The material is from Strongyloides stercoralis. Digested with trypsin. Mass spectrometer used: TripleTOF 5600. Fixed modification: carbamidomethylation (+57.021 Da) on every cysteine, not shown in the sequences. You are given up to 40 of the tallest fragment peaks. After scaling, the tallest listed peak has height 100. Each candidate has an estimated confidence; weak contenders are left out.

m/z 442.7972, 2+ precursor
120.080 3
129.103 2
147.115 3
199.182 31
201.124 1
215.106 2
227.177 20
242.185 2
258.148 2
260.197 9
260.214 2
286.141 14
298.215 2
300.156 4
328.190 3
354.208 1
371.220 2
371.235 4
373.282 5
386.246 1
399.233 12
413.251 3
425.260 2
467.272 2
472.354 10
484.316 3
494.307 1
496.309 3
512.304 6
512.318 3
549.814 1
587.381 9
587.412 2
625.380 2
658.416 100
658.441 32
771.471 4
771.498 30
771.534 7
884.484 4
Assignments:
y1 147.115
y2 260.197
y3 373.282
y4 472.354
y5 587.381
y6 658.416
y7 771.498
y7^2 386.246
b2 227.177
b3 298.215
b5 512.304
b6 625.380
y1-H2O 129.103
y2-H2O 242.185
b5-H2O 494.307
a2 199.182
a5 484.316
internal-ADV 286.141
internal-LAD 300.156
internal-DVL 328.190
Potential peptides:
* LLADVLLK	99%
Modifications: none
Formula: C42H77N9O11
Calculated monoisotopic mass: 883.5743 Da
Precursor error: +6.3 ppm
Share of listed intensity explained: 73%
Bonds covered: 7 of 7
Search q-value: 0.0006